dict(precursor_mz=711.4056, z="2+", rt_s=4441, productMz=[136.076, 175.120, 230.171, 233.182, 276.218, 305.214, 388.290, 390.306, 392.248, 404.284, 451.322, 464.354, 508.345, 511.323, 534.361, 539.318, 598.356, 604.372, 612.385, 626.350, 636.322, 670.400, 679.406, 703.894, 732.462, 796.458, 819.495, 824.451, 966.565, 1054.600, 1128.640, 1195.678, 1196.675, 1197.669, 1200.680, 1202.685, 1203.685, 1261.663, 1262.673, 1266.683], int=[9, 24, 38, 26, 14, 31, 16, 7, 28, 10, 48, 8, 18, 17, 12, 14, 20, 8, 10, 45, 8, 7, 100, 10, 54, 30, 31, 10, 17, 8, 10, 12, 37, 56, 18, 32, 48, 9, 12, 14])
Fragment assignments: 305.214 (tag ion); 392.248 (b1); 451.322 (y1); 511.323 (a2); 534.361 (y2-CH4SO); 539.318 (b2); 598.356 (y2); 626.350 (b3); 679.406 (prec-CH4SO^2); 732.462 (y4-CH4SO); 796.458 (y4); 819.495 (y5-CH4SO); 824.451 (b5); 966.565 (y6-CH4SO)
Match: [TMTpro]-SFSPTM[Oxidation]K[TMTpro] (very strong, 98%)
Elemental formula: C51[13C]14H106N10[15N]4O18S; Theoretical neutral mass: 1420.7881 Da; Share of listed intensity explained: 49%; Backbone bonds with an ion: 5 of 6; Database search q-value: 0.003; Protein: Protein strawberry notch homolog 1 (Sbno1, Q689Z5); Residues: 210-216; Observed mass: 1420.797 Da

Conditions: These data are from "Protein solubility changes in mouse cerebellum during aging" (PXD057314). The sample was obtained from Mus musculus. Sample conditions: run type: fraction series; material: cerebellum; fraction: 20. Protease for the digest: trypsin. Mass spectrometer Orbitrap Exploris 480, fragmentation HCD.